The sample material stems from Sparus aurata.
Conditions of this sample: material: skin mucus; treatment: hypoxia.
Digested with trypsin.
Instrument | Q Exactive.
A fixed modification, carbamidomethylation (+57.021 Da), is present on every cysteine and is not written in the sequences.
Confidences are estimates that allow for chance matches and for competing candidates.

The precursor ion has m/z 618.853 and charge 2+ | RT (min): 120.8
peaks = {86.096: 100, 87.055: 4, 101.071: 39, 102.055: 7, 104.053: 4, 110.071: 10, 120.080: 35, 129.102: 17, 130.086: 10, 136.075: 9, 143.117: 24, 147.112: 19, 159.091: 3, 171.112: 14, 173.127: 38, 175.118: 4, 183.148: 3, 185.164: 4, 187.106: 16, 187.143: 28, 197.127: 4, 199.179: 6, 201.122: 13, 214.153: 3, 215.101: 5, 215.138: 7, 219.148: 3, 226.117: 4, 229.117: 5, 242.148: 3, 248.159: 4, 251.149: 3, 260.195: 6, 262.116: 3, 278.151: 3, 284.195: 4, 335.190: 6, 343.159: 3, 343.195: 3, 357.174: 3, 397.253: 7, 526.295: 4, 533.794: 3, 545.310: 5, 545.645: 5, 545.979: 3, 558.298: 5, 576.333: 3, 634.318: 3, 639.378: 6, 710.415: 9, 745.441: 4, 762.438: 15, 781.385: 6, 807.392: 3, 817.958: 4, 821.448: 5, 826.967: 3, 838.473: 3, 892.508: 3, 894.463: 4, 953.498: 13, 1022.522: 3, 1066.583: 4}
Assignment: GLLDQALEHLK
Match probability: 99%
Molecular formula: C55H93N15O17
Source protein: Clustered mitochondria protein homolog (si:ch211-166a6.5, A0A671VX12)
Organism: Sparus aurata
Order not shown by the fragments: G1-L2
What each peak is:
  147.112 y1 +K
  260.195 y2 +L
  397.253 y3 +H
  526.295 y4 +E
  639.378 y5 +L
  710.415 y6 +A
  838.473 y7 +Q
  953.498 y8 +D
  1066.583 y9 +L
  533.794 y9²⁺
  171.112 b2 +GL
  284.195 b3 +L
  129.102 y1-H2O
  130.086 y1-NH3
  821.448 y7-NH3
  143.117 a2
  357.174 int. LDQ
  86.096 imm(L/I)
  101.071 imm(Q)
  102.055 imm(E)
  110.071 imm(H)